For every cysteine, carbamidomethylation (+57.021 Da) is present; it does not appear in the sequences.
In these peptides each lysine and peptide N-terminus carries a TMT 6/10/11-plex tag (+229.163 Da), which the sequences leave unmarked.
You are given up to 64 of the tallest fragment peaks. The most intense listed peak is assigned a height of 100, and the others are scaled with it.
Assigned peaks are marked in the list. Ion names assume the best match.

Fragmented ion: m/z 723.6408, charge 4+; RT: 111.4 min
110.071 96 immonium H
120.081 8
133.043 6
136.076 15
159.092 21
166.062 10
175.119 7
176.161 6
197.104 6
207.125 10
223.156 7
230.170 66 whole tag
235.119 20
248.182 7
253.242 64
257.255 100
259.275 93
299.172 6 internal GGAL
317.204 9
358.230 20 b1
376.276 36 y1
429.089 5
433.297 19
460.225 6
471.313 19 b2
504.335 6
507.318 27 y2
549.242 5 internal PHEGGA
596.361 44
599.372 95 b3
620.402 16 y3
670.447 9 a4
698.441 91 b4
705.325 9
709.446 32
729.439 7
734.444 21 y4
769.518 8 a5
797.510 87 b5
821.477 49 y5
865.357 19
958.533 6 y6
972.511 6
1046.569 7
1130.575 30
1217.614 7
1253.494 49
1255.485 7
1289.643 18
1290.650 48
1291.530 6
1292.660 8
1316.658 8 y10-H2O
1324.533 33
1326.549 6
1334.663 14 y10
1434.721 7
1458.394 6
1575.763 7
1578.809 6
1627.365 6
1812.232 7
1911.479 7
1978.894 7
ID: QIQVVPHEGGALVSSDSHSNLMK
Assignment confidence: 50%
Also possible: QLQVVPHEGGALVSSDSHSNLMK 50%
Measured neutral mass: 2890.534 Da

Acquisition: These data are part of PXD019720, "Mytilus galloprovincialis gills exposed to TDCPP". The sample comes from Mytilus galloprovincialis. The sample: run type: fraction series; material: gills; mixed conditions: control, solvent control (acetone) and TDCPP 10 µg/L at 7 and 28 days; extract: high pH reversed-phase peptide fraction; fraction: fraction 7. The proteins were cleaved with trypsin. Mass spectrometer used: LTQ Orbitrap Elite.